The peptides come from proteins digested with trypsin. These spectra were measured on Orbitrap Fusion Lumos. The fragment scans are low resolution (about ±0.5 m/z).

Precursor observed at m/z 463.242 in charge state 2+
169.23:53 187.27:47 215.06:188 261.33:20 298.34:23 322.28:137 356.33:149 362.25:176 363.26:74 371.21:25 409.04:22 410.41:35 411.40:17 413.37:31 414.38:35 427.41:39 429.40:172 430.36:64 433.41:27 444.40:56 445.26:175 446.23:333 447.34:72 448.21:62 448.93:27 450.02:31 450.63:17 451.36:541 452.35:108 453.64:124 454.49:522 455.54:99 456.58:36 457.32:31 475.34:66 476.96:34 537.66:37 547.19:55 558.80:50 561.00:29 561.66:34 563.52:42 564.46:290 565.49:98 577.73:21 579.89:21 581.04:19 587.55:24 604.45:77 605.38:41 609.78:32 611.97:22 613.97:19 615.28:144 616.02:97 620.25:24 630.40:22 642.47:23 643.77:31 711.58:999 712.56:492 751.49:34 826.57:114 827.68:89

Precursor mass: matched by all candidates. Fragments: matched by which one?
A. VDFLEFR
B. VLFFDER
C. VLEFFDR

Candidate A: VDFLEFR. Matched b and y ions: 12 for A, 3 for B and 3 for C.

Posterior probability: 0.99
Interpreted peaks:
187.27: a2
322.28: y2
356.33: y5++
362.25: b3
433.41: y3-H2O
451.36: y3
452.35: y3 M+1
454.49: prec-H2O++
457.32: b4-H2O
475.34: b4
564.46: y4
565.49: y4 M+1
604.45: b5
711.58: y5
712.56: y5 M+1
751.49: b6
826.57: y6